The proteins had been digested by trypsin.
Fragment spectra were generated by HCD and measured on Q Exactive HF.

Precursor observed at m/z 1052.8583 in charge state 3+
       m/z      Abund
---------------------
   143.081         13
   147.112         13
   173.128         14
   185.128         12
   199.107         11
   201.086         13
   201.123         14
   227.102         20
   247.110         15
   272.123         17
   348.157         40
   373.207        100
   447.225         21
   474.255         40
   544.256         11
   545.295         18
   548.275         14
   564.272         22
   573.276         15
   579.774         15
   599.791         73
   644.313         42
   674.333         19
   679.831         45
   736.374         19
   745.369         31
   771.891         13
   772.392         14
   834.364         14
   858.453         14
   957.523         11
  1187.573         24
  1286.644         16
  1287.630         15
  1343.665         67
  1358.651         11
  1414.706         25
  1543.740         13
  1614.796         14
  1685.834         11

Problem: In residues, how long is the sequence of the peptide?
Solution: It contains 32 residues.

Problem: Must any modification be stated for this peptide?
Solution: Yes. Modification list: oxidation on M3.

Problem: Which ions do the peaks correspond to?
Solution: 143.08 is internal AA | 147.11 is y1 | 173.13 is a2 | 185.13 is internal AI | 199.11 is internal TP | 201.09 is internal AE | 201.12 is b2 | 227.10 is internal PE | 247.11 is internal VM(+15.99) | 272.12 is internal AAE | 348.16 is b3 | 373.21 is y3 | 447.23 is b4 | 474.26 is y4 | 545.30 is y5 | 548.28 is b5 | 674.33 is y6 | 745.37 is y7 | 834.36 is b8 | 858.45 is y8 | 957.52 is y9 | 1187.57 is y11 | 1286.64 is y12 | 1287.63 is b13 | 1343.67 is y13 | 1358.65 is b14 | 1414.71 is y14 | 1543.74 is y15 | 1614.80 is y16

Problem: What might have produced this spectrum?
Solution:
1. TVM(+15.99)VTGDNPLTAAAIAAEAGVDDVLAEATPEK	very high, 99%

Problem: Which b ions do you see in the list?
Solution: b2, b3, b4, b5, b8, b13 and b14.

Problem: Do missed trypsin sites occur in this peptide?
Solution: None present.

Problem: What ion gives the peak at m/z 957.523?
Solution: It is y9 at m/z 957.523: the last 9 residues (VLAEATPEK), charge 1+.

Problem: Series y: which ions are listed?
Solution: y1, y3, y4, y5, y6, y7, y8, y9, y11, y12, y13, y14, y15 and y16.